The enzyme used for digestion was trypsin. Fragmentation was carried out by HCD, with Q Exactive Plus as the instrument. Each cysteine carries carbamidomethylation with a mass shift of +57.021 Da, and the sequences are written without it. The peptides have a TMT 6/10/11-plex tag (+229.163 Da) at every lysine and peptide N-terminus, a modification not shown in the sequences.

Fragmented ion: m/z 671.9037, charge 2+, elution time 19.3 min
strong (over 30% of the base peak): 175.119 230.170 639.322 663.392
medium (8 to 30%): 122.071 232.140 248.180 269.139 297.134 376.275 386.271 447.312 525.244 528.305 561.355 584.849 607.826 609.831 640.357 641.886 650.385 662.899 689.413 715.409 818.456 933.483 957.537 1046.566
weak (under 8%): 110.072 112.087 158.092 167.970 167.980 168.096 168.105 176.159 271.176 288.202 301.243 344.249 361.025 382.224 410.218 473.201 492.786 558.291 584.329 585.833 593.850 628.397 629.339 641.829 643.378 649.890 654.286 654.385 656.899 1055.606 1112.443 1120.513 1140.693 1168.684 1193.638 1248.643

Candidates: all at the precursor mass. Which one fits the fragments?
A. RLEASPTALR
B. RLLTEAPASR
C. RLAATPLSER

RLEASPTALR, candidate A.

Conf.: firm, 99%
Peaks accounted for: {"663.392": "precursor-17(2+)", "175.119": "y1", "230.170": "intact tag", "662.899": "precursor-18(2+)", "957.537": "y9", "528.305": "b8(2+)", "386.271": "b1", "715.409": "y7", "584.849": "b9(2+)", "1168.684": "b9", "628.397": "b3", "1140.693": "a9", "158.092": "y1-17", "1055.606": "b8", "492.786": "b7(2+)", "288.202": "y2", "112.087": "imm R-17", "271.176": "y2-17"}